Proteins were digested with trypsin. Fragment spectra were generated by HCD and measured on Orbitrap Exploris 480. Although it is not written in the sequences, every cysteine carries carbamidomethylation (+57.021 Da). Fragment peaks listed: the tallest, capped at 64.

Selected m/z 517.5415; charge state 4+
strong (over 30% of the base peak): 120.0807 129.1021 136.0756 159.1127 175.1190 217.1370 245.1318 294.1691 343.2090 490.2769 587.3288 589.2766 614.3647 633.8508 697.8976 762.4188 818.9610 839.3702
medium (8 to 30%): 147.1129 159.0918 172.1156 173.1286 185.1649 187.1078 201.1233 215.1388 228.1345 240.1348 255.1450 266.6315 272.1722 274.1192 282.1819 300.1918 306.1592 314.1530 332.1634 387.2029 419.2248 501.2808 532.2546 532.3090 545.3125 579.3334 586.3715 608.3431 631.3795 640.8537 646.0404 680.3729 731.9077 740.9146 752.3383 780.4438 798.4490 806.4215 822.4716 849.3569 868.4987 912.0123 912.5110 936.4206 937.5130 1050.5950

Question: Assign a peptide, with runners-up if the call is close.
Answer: MLSVIEKPRPELSPFAPR
Conf.: 0.99

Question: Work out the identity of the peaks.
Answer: imm. F at 120.0807; int(SV-CO) at 159.1127; int(LS-CO) at 173.1286; y1 at 175.1190; int(SV) at 187.1078; int(LS) at 201.1233; a2 at 217.1370; b2 at 245.1318; y2-NH3 at 255.1450; y2 at 272.1722; int(LSV-H2O) at 282.1819; y5++ at 294.1691; int(LSV) at 300.1918; b3-H2O at 314.1530; b3 at 332.1634; y3 at 343.2090; y4 at 490.2769; y15+++ at 579.3334; y5 at 587.3288; y16+++ at 608.3431; y11++ at 633.8508; b11++ at 640.8537; y17+++ at 646.0404; int(PRPELS) at 680.3729; y12++ at 697.8976; b13-H2O++ at 731.9077; b13++ at 740.9146; y13++ at 762.4188; y14++ at 818.9610; y15++ at 868.4987; y16++ at 912.0123; y16++ 13C at 912.5110
Likely also present: KVSWLPSYGPEMR/3 at m/z 517.27, with y2 at 306.1592; b4 at 501.2808; y4 at 532.2546; y5 at 589.2766; b5 at 614.3647; y6 at 752.3383; b7 at 798.4490; y7 at 839.3702; y8 at 936.4206